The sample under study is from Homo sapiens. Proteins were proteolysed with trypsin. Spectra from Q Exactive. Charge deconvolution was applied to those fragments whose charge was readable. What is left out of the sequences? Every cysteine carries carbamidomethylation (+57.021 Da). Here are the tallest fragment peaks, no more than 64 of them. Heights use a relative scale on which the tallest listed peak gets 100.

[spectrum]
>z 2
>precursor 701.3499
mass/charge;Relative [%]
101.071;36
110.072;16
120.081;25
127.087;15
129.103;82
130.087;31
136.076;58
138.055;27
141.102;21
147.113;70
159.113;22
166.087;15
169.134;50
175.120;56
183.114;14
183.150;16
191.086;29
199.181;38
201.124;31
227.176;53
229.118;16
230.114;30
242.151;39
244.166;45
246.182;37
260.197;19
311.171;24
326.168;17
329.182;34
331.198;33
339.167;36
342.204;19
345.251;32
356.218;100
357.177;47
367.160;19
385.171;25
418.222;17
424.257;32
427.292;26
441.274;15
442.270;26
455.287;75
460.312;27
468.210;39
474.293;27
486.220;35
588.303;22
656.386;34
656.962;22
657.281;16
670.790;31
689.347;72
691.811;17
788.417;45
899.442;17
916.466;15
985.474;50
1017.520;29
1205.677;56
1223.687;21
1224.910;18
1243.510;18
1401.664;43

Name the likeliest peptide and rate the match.
[Gln->pyro-Glu]-QSSVTQVTEQSPK
Posterior probability: 0.90

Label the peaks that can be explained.
147.113: y1
244.166: y2
331.198: y3
588.303: y5
689.347: y6
788.417: y7
916.466: y8
1017.520: y9
385.171: b4
486.220: b5
129.103: y1-18
130.087: y1-17
899.442: y8-17
367.160: b4-18
468.210: b5-18
357.177: a4
311.171: int VTQ-18
329.182: int VTQ
101.071: Q immonium

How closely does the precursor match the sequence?
The calculated value is m/z 701.3464, and the resulting error is +4.9 ppm.

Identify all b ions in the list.
b4 and b5.

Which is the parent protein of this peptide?
Zinc finger protein 638 (ZNF638, Q14966), residues 118 to 130.